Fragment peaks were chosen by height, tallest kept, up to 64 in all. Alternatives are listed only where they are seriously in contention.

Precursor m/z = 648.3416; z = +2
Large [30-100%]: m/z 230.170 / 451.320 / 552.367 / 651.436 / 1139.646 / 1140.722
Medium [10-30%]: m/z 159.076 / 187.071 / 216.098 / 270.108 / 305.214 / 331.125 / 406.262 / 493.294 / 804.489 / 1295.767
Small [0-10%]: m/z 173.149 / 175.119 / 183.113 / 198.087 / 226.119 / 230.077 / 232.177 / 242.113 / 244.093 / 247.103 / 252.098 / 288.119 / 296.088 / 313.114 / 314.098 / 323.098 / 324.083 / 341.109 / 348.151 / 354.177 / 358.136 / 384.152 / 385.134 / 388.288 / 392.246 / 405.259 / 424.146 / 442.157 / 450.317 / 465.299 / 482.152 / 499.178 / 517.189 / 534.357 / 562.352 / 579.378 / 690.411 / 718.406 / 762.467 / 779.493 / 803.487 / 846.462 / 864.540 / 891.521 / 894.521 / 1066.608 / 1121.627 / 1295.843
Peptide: DATNDQVTK[TMTpro], probability 99%
Elemental formula: C47[13C]7H91N13[15N]2O21 | Precursor mass error: -0.2 ppm | Bond coverage: 7 of 8 | From protein: Isocitrate dehydrogenase [NADP] cytoplasmic (Idh1, O88844) | Species: Mus musculus
What each peak is: y2+ at 552.367 | y1+ at 451.320 | y3+ at 651.436 | int TND at 331.125 | intact tag at 305.214 | a2+ at 159.076 | b2+ at 187.071 | b3-H2O+ at 270.108 | int NDQ at 358.136 | y4-NH3+ at 762.467 | b3+ at 288.119 | b5+ at 517.189 | y4+ at 779.493 | int TND-H2O at 313.114 | y2-H2O+ at 534.357 | b5-H2O+ at 499.178 | b4-H2O+ at 384.152 | y5+ at 894.521 | b4-NH3+ at 385.134

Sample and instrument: Taxonomy: Mus musculus. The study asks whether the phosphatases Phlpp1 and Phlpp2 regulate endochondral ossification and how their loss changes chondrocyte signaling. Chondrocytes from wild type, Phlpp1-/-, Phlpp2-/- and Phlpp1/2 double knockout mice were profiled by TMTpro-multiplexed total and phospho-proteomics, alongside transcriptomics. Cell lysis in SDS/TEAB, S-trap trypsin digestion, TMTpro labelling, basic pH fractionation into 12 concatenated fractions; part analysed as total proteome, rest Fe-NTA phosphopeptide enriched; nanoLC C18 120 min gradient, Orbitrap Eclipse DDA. Sample details: material: chondrocytes; extract: total protein (unenriched); fraction: 07. The peptides result from digestion with trypsin.